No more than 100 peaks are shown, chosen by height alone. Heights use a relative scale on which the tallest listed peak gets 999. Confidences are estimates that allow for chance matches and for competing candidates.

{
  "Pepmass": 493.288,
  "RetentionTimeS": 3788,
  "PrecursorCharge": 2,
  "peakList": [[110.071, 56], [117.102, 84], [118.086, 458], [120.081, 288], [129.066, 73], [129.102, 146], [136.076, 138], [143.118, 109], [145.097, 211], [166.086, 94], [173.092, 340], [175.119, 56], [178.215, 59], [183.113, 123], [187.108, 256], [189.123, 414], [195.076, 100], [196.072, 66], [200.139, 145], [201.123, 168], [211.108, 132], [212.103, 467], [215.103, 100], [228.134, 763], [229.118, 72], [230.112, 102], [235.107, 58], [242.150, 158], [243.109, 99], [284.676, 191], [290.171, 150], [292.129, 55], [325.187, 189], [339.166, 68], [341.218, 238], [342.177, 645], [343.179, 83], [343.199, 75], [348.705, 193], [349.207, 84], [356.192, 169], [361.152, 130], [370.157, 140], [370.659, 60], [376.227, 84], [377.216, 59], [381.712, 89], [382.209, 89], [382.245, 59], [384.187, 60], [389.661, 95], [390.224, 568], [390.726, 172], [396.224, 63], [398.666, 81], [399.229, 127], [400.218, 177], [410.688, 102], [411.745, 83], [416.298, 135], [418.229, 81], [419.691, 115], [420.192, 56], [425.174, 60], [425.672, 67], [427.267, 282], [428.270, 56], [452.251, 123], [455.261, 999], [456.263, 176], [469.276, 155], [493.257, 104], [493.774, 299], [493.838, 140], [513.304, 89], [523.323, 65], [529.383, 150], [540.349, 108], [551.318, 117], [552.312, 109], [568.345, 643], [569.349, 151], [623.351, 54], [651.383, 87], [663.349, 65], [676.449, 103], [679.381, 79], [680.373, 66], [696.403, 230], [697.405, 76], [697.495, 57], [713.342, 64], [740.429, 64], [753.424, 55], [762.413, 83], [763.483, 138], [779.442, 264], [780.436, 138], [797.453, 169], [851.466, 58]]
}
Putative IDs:
  VQNIIQTAV (confidence 99%)
Mods: none; Chemical formula: C43H76N12O14; Calculated mass: 984.5604 Da; Explained intensity: 47%; From protein: A-kinase anchor protein 12 (AKAP12, Q02952); Residues: 1550-1558; Organism: Homo sapiens; Measured neutral mass: 984.561 Da; Order not fixed by the main ion series: V1-Q2
Annotation: [(455.261, "b4"), (228.134, "b2"), (342.177, "b3"), (568.345, "b5"), (118.086, "y1"), (189.123, "y2"), (427.267, "a4"), (779.442, "b7-H2O"), (341.218, "NII internal"), (696.403, "b6"), (325.187, "IQT-H2O internal"), (400.218, "y4-H2O"), (456.263, "b4 isotope"), (356.192, "QNI internal"), (797.453, "b7"), (469.276, "QNII internal"), (569.349, "b5 isotope"), (290.171, "y3"), (200.139, "a2"), (211.108, "b2-NH3"), (551.318, "b5-NH3"), (540.349, "a5"), (513.304, "y5-H2O"), (343.179, "b3 isotope"), (418.229, "y4"), (679.381, "b6-NH3"), (697.405, "b6 isotope"), (343.199, "IQT internal"), (740.429, "y7-H2O"), (851.466, "b8-NH3"), (428.270, "a4 isotope")]

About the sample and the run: Taxon: Homo sapiens. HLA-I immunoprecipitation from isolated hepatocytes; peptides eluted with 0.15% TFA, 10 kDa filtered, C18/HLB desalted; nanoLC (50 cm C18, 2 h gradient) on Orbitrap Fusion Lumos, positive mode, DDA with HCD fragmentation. Was there a digestion step? No, the peptides were measured without protease treatment. MS instrument: Orbitrap Fusion Lumos | fragmentation: HCD.